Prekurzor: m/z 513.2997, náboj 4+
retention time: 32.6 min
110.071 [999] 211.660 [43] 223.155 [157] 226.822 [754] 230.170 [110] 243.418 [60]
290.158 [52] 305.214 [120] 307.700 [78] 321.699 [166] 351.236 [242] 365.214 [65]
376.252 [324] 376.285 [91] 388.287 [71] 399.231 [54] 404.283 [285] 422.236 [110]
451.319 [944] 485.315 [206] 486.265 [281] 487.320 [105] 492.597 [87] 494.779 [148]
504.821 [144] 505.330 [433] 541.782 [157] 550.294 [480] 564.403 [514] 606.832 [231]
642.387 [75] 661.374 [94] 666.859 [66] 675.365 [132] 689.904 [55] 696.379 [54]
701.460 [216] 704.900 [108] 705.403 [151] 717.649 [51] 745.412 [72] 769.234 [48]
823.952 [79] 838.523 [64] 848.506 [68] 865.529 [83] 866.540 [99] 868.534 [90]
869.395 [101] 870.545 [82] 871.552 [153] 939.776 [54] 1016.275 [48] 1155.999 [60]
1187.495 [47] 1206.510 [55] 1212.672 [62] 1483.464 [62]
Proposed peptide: [TMTpro]-VTHSNQQIHHIK[TMTpro]
How sure: 0.99
Chemical formula: C78[13C]14H150N24[15N]4O24; Calculated monoisotopic mass: 2049.1729 Da; Bonds covered: 11 of 11; Measured neutral mass: 2049.170 Da; Order not shown by the fragments: none
Ions assigned:
ion	m/z
immonium H	110.071
y1	451.319
y2	564.403
b7^2+	550.294
b2	505.330
b1	404.283
b6^2+	486.265
y3^2+	351.236
b8^2+	606.832
y3	701.460
b3^2+	321.699
b7-17^2+	541.782
y9^2+ M+1	705.403
b9^2+	675.365
cleaved tag	305.214
b5^2+	422.236
y9^2+	704.900
b2-18	487.320
a1	376.285
y11^2+	823.952
b3	642.387
b9-17^2+	666.859
b4^2+	365.214
y4	838.523
b8	1212.672
y9-17^2+	696.379

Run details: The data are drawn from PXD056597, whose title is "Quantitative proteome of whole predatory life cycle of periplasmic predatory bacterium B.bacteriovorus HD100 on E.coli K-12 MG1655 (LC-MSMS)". In terms of species, the sample is from Bdellovibrio bacteriovorus HD100. Conditions of this sample: strain: HD100 and K-12 MG1655; material: cell pellet; genotype: wild type; medium: Ca/HEPES buffer. The proteins had been digested by trypsin. These spectra were measured on Orbitrap Fusion Lumos.